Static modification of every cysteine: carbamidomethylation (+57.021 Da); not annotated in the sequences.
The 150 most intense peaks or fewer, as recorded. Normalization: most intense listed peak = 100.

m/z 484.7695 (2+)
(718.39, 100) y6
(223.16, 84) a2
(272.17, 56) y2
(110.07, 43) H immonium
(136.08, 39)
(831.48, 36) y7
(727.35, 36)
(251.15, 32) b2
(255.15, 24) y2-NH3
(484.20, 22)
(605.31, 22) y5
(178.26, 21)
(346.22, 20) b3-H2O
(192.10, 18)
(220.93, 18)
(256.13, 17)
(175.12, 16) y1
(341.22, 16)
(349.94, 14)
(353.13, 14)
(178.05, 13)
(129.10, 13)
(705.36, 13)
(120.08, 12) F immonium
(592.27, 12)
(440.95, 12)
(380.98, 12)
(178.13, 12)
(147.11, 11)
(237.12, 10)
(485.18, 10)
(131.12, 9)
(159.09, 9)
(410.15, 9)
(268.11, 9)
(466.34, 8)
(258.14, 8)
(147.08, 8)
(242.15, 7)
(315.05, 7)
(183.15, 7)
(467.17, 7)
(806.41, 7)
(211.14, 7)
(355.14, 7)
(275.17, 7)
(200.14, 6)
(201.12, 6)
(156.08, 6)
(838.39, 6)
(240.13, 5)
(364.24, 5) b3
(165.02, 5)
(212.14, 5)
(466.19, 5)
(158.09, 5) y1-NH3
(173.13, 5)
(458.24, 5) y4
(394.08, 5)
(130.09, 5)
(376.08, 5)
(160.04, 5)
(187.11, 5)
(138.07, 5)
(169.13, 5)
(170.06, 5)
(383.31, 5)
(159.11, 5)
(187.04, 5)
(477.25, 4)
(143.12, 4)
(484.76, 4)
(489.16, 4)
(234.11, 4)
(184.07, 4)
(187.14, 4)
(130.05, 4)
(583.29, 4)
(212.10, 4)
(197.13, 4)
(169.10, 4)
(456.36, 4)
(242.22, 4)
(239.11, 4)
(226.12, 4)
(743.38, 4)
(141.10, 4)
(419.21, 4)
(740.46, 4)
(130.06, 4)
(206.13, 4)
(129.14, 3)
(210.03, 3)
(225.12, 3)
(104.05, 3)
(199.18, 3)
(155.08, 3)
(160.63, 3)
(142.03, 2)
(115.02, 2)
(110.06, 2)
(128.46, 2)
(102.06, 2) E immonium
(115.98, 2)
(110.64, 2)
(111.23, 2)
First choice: HIIFGEPR
Est. probability: 70%
Competing matches: HLIFGEPR 25%
These differ only by I and L, which have the same mass.
Measured neutral mass: 967.524 Da

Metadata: Taxonomy: Mus musculus. Sample conditions: strain: EGFP-SSC cell line; material: spermatogonial stem cell lysate; treatment: H3K9me2 peptide bait; time: 48 h differentiation co-culture; extract: biotin-streptavidin peptide pull-down, on-bead digest. The peptides come from proteins digested with trypsin. Acquisition was done on Orbitrap Fusion Lumos. Where isotope peaks gave a fragment's charge, it was converted to its singly charged m/z.